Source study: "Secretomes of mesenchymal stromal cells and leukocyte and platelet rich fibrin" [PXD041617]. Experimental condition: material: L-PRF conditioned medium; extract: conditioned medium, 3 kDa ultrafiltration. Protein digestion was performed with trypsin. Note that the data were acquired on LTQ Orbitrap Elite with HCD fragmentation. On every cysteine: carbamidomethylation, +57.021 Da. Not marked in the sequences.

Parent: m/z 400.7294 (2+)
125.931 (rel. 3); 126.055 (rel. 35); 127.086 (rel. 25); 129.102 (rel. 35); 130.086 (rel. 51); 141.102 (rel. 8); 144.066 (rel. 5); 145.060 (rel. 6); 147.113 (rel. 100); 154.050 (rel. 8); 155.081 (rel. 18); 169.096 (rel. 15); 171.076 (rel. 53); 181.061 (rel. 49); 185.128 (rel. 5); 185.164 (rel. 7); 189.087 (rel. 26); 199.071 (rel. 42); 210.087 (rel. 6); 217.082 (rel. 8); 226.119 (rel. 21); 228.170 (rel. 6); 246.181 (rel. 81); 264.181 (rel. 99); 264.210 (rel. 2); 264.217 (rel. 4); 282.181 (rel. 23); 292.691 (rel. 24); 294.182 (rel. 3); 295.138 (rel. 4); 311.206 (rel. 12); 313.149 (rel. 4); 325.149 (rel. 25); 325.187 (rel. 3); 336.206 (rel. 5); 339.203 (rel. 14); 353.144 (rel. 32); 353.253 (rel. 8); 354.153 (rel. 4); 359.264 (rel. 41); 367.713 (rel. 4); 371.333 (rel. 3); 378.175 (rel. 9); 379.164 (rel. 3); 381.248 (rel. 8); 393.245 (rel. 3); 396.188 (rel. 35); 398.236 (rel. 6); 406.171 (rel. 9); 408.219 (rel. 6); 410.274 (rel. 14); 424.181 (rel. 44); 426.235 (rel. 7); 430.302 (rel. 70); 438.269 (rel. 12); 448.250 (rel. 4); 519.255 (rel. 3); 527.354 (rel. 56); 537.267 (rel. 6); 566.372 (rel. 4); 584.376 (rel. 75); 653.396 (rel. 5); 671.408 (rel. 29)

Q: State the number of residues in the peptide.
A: A total of 8 residues.

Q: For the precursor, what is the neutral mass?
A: 799.444 Da, which is the difference m/z − 1.00728 multiplied by 2.

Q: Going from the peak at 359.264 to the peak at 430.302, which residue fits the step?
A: A gap of 71.038 fits alanine (A), residue mass 71.037.

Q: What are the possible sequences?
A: ESGPALVK, secure, 99%

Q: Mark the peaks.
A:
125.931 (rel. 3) unassigned; 126.055 (rel. 35) unassigned; 127.086 (rel. 25) int. GP-CO; 129.102 (rel. 35) y1-H2O; 130.086 (rel. 51) y1-NH3; 141.102 (rel. 8) int. PA-CO; 144.066 (rel. 5) unassigned; 145.060 (rel. 6) int. SG; 147.113 (rel. 100) y1; 154.050 (rel. 8) unassigned; 155.081 (rel. 18) int. GP; 169.096 (rel. 15) int. PA; 171.076 (rel. 53) unassigned; 181.061 (rel. 49) unassigned; 185.128 (rel. 5) int. AL; 185.164 (rel. 7) unassigned; 189.087 (rel. 26) a2; 199.071 (rel. 42) b2-H2O; 210.087 (rel. 6) unassigned; 217.082 (rel. 8) b2; 226.119 (rel. 21) int. GPA; 228.170 (rel. 6) y2-H2O; 246.181 (rel. 81) y2; 264.181 (rel. 99) y5++; 264.210 (rel. 2) unassigned; 264.217 (rel. 4) unassigned; 282.181 (rel. 23) int. PAL; 292.691 (rel. 24) y6++; 294.182 (rel. 3) unassigned; 295.138 (rel. 4) unassigned; 311.206 (rel. 12) unassigned; 313.149 (rel. 4) int. SGPA; 325.149 (rel. 25) unassigned; 325.187 (rel. 3) unassigned; 336.206 (rel. 5) y7++; 339.203 (rel. 14) int. GPAL; 353.144 (rel. 32) b4-H2O; 353.253 (rel. 8) unassigned; 354.153 (rel. 4) unassigned; 359.264 (rel. 41) y3; 367.713 (rel. 4) unassigned; 371.333 (rel. 3) unassigned; 378.175 (rel. 9) unassigned; 379.164 (rel. 3) unassigned; 381.248 (rel. 8) int. PALV; 393.245 (rel. 3) unassigned; 396.188 (rel. 35) unassigned; 398.236 (rel. 6) unassigned; 406.171 (rel. 9) unassigned; 408.219 (rel. 6) unassigned; 410.274 (rel. 14) unassigned; 424.181 (rel. 44) b5-H2O; 426.235 (rel. 7) unassigned; 430.302 (rel. 70) y4; 438.269 (rel. 12) unassigned; 448.250 (rel. 4) unassigned; 519.255 (rel. 3) unassigned; 527.354 (rel. 56) y5; 537.267 (rel. 6) b6-H2O; 566.372 (rel. 4) unassigned; 584.376 (rel. 75) y6; 653.396 (rel. 5) y7-H2O; 671.408 (rel. 29) y7

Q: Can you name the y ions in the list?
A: y1, y2, y3, y4, y5, y6 and y7.